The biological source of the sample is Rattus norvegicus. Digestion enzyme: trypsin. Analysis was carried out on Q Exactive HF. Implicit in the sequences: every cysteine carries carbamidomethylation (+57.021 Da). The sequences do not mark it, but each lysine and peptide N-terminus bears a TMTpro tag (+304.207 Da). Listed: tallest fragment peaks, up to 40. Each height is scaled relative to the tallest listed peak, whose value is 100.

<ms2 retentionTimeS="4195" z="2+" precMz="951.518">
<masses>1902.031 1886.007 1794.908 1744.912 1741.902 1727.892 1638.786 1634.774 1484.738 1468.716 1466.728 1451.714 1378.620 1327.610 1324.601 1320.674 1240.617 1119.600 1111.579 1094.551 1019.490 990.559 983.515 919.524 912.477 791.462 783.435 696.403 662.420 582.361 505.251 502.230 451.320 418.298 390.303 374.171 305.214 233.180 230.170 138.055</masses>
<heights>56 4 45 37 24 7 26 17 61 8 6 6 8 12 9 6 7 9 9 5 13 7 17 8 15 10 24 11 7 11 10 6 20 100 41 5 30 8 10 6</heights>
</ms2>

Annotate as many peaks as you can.
y1+ (451.32) | y2+ (582.36) | y3+ (696.40) | y4+ (783.44) | y5+ (912.48) | y6+ (983.52) | y7+ (1111.58) | y8+ (1240.62) | y10+ (1484.74) | b1+ (418.30) | b3+ (662.42) | b4+ (791.46) | b5+ (919.52) | b6+ (990.56) | b7+ (1119.60) | b9+ (1320.67) | b10+ (1451.71) | y7-NH3+ (1094.55) | y10-H2O+ (1466.73) | a1+ (390.30) | p+ (1902.03) | int. PFE (374.17) | int. PFEQ (502.23) | whole tag (305.21)

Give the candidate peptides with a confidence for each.
LPFEQAESNMK 99%

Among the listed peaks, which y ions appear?
y1, y2, y3, y4, y5, y6, y7, y8 and y10.

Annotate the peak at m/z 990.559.
The peak at m/z 990.559 is the ion b6+, which here means the first 6 residues (LPFEQA), charge 1+.

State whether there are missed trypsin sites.
None were missed.

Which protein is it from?
Vacuolar protein sorting-associated protein 11 homolog (Vps11, D3ZTB4), residues 536 to 546.